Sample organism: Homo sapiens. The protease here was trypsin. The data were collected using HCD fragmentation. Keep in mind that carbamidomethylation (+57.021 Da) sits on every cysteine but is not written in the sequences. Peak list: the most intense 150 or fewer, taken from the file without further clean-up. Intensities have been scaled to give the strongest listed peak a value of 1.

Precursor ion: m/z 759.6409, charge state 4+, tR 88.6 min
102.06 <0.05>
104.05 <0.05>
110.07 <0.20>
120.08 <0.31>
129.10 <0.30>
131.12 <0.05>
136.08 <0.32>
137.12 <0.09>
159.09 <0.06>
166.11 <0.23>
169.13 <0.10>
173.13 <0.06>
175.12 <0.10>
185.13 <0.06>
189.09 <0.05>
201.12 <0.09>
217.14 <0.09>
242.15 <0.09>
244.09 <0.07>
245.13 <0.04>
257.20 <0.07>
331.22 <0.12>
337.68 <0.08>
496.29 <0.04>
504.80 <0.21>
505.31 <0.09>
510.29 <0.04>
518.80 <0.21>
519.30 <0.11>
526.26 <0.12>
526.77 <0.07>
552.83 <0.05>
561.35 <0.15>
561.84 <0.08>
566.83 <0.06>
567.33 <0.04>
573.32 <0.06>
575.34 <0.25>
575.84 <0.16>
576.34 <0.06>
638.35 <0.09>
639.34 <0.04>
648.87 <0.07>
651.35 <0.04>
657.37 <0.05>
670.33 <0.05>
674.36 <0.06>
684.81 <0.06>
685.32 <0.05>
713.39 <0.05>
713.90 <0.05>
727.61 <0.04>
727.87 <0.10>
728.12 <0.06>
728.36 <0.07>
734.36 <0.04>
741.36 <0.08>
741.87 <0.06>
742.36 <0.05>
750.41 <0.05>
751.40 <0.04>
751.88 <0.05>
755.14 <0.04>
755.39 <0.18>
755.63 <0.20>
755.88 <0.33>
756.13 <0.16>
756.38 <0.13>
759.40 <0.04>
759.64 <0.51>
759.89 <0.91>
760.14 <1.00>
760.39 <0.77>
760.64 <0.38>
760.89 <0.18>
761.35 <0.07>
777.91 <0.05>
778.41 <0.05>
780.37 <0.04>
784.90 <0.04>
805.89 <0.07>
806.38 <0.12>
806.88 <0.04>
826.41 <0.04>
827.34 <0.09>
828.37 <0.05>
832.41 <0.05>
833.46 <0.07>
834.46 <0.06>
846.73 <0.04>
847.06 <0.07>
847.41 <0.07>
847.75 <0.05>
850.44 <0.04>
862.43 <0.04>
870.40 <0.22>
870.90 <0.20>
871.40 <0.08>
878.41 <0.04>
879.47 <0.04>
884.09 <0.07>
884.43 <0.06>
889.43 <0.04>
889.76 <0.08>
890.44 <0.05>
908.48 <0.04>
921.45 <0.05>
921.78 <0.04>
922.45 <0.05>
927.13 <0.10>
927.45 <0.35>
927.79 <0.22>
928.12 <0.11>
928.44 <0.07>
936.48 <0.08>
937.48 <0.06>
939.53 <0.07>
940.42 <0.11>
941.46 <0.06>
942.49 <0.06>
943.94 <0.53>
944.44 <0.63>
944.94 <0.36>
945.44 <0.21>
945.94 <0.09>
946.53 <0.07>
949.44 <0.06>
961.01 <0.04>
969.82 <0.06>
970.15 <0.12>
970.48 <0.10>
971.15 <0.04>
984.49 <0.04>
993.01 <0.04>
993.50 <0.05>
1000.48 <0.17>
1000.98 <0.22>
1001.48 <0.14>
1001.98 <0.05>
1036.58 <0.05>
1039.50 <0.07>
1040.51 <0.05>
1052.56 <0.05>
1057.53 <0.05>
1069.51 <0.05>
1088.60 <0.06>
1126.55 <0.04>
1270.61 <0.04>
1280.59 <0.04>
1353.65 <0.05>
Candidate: KKLQSLSNHLFEELAMDVYDEVDRR - secure, 99%
Modifications: none
Chemical formula: C132H211N37O43S
Calculated mass: 3034.5182 Da
Bond coverage: 14 of 24
Protein's organism: Homo sapiens
Neutral mass: 3034.534 Da
Stretches of unproven order: S5-H9, A15-D17, V18-D20, E21-D23
Annotated peaks: [(175.12, "y1+"), (331.22, "y2+"), (166.11, "y2++"), (674.36, "y5+"), (337.68, "y5++"), (526.26, "y8++"), (684.81, "y11++"), (741.36, "y12++"), (805.89, "y13++"), (870.40, "y14++"), (943.94, "y15++"), (1000.48, "y16++"), (846.73, "y21+++"), (889.43, "y22+++"), (927.13, "y23+++"), (969.82, "y24+++"), (727.61, "y24++++"), (257.20, "b2+"), (129.10, "b2++"), (1036.58, "b9+"), (518.80, "b9++"), (575.34, "b10++"), (648.87, "b11++"), (713.39, "b12++"), (777.91, "b13++"), (993.01, "b17++"), (510.29, "b9-NH3++"), (566.83, "b10-NH3++"), (984.49, "b17-NH3++"), (755.14, "precursor-H2O++++"), (755.39, "precursor-NH3++++"), (759.64, "precursor++++"), (173.13, "int(SL-CO)"), (185.13, "int(LA)"), (201.12, "int(SL)"), (242.15, "int(LQ)"), (102.06, "E immonium"), (104.05, "M immonium"), (110.07, "H immonium"), (120.08, "F immonium"), (136.08, "Y immonium"), (519.30, "b9++ isotope"), (526.77, "y8++ isotope"), (567.33, "b10-NH3++ isotope"), (575.84, "b10++ isotope"), (576.34, "b10++ 2nd isotope"), (685.32, "y11++ isotope"), (713.90, "b12++ isotope"), (727.87, "y24++++ isotope"), (728.12, "y24++++ 2nd isotope"), (728.36, "y24++++ 3rd isotope"), (741.87, "y12++ isotope"), (742.36, "y12++ 2nd isotope"), (759.89, "precursor++++ isotope"), (760.14, "precursor++++ 2nd isotope"), (760.39, "precursor++++ 3rd isotope"), (778.41, "b13++ isotope"), (847.06, "y21+++ isotope"), (870.90, "y14++ isotope"), (871.40, "y14++ 2nd isotope"), (889.76, "y22+++ isotope"), (944.44, "y15++ isotope"), (944.94, "y15++ 2nd isotope"), (945.44, "y15++ 3rd isotope"), (970.15, "y24+++ isotope"), (970.48, "y24+++ 2nd isotope"), (993.50, "b17++ isotope"), (1000.98, "y16++ isotope"), (1001.48, "y16++ 2nd isotope"), (1001.98, "y16++ 3rd isotope")]